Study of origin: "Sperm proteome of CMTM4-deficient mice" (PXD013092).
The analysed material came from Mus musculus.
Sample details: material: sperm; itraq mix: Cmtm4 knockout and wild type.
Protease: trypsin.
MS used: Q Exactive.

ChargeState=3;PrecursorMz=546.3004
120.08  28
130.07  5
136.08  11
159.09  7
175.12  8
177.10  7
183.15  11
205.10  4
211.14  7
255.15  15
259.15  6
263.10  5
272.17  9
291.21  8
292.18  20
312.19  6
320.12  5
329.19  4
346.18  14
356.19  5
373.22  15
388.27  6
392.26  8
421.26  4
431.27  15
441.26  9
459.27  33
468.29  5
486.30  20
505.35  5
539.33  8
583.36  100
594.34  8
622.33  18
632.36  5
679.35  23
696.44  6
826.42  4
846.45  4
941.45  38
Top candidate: [iTRAQ4plex]-NSLYGFDIPLTPR
Confidence: 0.99
Elemental formula: C73[13C]3H117N18[15N]O21 | Precursor error: +3.1 ppm | Cleavages seen: 12 of 12 | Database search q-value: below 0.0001 | Source protein: EF-hand calcium-binding domain-containing protein 6 (Efcab6, Q6P1E8) | Location: 896-908 | Precursor neutral mass: 1635.879 Da | Residues the ladder does not order: none
Assigned peaks:
y1: 175.12
y2: 272.17
y3: 373.22
y4: 486.30
y5: 583.36
y5++: 292.18
y6: 696.44
b1: 259.15
b2: 346.18
b3: 459.27
b4: 622.33
b5: 679.35
b6: 826.42
b7: 941.45
y2-NH3: 255.15
y3-NH3: 356.19
y4-H2O: 468.29
b3-H2O: 441.26
a3: 431.27
a4: 594.34
int. GF-CO: 177.10
int. IP-CO: 183.15
int. GF: 205.10
int. IP: 211.14
int. FD: 263.10
int. PLT: 312.19
int. GFD: 320.12
F immonium: 120.08
Y immonium: 136.08